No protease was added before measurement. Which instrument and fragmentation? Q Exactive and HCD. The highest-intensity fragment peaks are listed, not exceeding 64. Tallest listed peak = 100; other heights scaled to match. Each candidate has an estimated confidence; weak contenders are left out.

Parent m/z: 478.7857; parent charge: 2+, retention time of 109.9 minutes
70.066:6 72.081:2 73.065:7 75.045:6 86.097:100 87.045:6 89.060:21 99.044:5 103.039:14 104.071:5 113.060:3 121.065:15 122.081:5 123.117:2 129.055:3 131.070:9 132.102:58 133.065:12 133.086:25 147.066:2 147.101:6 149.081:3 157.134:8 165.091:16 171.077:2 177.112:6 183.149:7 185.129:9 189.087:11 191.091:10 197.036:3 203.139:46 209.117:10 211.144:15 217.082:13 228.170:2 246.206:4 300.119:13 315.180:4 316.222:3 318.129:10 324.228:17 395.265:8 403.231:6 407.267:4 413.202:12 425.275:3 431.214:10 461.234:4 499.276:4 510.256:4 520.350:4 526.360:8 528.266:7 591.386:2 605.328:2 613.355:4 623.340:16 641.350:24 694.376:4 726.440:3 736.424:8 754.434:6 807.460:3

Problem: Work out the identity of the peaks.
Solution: 132.102 y1+ +L, 203.139 y2+ +A, 316.222 y3+ +L, 526.360 y5+ +PL, 217.082 b2+ +SE, 318.129 b3+ +T, 431.214 b4+ +L, 528.266 b5+ +P, 641.350 b6+ +L, 754.434 b7+ +L, 185.129 y2-H2O+, 300.119 b3-H2O+, 413.202 b4-H2O+, 510.256 b5-H2O+, 623.340 b6-H2O+, 736.424 b7-H2O+, 807.460 b8-H2O+, 189.087 a2+, 613.355 a6+, 726.440 a7+, 183.149 int. LP-CO, 211.144 int. LP, 324.228 int. LPL, 395.265 int. PLLA, 425.275 int. TLPL, 70.066 immonium P, 86.097 immonium L/I

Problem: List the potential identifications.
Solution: SETLPLLAL (0.99)

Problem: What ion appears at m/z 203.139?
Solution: m/z 203.139: y2+, the last 2 residues (AL), charge 1+.

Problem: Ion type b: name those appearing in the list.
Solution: b2, b3, b4, b5, b6 and b7.